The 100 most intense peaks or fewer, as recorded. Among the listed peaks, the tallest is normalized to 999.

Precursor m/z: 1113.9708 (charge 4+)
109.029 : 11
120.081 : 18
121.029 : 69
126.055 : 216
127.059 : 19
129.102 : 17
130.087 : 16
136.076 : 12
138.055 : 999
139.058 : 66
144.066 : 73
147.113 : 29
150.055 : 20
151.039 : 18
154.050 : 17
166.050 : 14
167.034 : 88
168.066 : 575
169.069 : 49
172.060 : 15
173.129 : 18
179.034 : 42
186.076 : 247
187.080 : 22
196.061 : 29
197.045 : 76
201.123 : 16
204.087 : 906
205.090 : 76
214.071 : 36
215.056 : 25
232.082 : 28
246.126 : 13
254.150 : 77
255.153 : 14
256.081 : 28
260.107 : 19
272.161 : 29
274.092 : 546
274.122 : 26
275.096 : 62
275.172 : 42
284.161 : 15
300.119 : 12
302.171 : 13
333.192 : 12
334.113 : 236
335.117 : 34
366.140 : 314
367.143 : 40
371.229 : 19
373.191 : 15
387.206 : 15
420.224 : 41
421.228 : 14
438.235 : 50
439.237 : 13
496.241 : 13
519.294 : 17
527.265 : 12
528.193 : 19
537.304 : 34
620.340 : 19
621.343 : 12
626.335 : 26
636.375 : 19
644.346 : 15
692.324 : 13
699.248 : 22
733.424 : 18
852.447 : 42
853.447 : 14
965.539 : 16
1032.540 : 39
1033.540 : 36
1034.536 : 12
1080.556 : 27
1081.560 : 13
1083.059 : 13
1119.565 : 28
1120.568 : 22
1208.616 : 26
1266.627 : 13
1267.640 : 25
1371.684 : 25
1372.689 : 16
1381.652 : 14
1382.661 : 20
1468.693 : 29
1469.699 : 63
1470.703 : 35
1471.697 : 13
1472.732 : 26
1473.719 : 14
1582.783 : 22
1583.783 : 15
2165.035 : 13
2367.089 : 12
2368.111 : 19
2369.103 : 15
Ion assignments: no assignments
Sequence: unknown
Measured neutral mass: 4451.854 Da

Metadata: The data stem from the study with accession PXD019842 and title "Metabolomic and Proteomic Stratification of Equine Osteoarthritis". Derived from Equus caballus. Synovial fluid treated with hyaluronidase and filtered; native or ProteoMiner-depleted; trypsin (plus Lys-C for depleted) digestion; nanoLC Q Exactive, 60, 90 or 120 min gradients. Sample conditions: material: synovial fluid; extract: native (no depletion). The peptides come from proteins digested with trypsin. Analysis was carried out on Q Exactive.